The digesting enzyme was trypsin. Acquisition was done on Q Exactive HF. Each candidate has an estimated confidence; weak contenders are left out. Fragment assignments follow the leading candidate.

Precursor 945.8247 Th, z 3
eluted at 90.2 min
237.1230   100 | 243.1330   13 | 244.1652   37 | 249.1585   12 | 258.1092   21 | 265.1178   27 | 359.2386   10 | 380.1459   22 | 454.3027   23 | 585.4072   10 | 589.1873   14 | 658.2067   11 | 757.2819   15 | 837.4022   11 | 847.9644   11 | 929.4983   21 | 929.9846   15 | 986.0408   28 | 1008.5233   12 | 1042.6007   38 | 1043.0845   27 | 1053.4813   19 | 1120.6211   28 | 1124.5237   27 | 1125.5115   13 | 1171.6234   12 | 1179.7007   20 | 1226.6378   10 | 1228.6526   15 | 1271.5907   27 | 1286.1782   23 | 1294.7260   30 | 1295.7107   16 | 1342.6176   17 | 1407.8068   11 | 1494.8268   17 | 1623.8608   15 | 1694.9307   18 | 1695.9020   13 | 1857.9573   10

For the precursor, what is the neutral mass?
2834.452 Da, i.e. (m/z − 1.00728) × 3.

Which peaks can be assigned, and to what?
a2	237.12
b2	265.12
y3	359.24
b3	380.15
y5	585.41
y15++	847.96
y16++	929.50
y17++	986.04
y20++	1120.62
y10	1179.70
y22++	1228.65
y23++	1286.18
y11	1294.73
y12	1407.81
y13	1494.83
y14	1623.86
y15	1694.93
y16	1857.96

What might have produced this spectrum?
- TYDSEGVILYAESIDHSAWLLIALR 99%

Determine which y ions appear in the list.
y3, y5, y10, y11, y12, y13, y14, y15, y16, y17, y20, y22 and y23.

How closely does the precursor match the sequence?
The error is +1.1 ppm relative to the theoretical m/z of 945.8236.